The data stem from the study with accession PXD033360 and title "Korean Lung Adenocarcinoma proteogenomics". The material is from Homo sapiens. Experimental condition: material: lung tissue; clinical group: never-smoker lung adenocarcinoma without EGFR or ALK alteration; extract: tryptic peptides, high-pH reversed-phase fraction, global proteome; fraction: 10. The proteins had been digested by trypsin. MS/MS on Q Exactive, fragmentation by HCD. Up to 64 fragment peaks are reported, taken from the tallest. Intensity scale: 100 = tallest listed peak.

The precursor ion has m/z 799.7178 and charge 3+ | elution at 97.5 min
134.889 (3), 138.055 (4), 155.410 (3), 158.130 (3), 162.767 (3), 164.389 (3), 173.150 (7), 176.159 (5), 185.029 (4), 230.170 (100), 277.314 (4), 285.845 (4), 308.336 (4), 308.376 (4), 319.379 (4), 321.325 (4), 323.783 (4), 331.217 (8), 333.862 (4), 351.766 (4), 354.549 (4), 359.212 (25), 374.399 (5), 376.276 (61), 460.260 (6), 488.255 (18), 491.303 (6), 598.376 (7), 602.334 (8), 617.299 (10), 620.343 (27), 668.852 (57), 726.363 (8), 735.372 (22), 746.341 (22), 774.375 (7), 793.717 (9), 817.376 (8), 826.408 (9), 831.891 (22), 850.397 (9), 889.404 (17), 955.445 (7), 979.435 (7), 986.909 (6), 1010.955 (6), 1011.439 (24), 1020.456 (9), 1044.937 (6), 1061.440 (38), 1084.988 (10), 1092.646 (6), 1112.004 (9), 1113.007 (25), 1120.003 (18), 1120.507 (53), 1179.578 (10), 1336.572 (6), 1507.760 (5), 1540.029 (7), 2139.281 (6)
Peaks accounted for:
376.276: y1 +K(tmt)
491.303: y2 +D
620.343: y3 +E
735.372: y4 +D
850.397: y5 +D
979.435: y6 +E
668.852: y7++ +K(tmt)
726.363: y8++ +D
826.408: y10++ +AE
955.445: y12++ +EE
359.212: b1 +(tmt)-E
488.255: b2 +E
617.299: b3 +E
746.341: b4 +E
817.376: b5 +A
1061.440: b7 +ED
774.375: b9++ +K(tmt)E
831.891: b10++ +D
889.404: b11++ +D
1011.439: b13++ +ED
602.334: y3-H2O
1010.955: y13-H2O++
331.217: a1
460.260: a2
793.717: precursor-H2O+++
230.170: whole tag
ID: (tmt)-EEEEAEDK(tmt)EDDEDK(tmt)
Probability correct: 0.99
Runners-up: nothing close
Modified residues: a TMT 6/10/11-plex tag on the N-terminus, a TMT 6/10/11-plex tag on K8 and a TMT 6/10/11-plex tag on K14
Precursor error: -0.3 ppm
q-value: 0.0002
Protein: Calreticulin (CALR, P27797)
Residues: 378-391
Taxon: Homo sapiens
Neutral mass: 2396.132 Da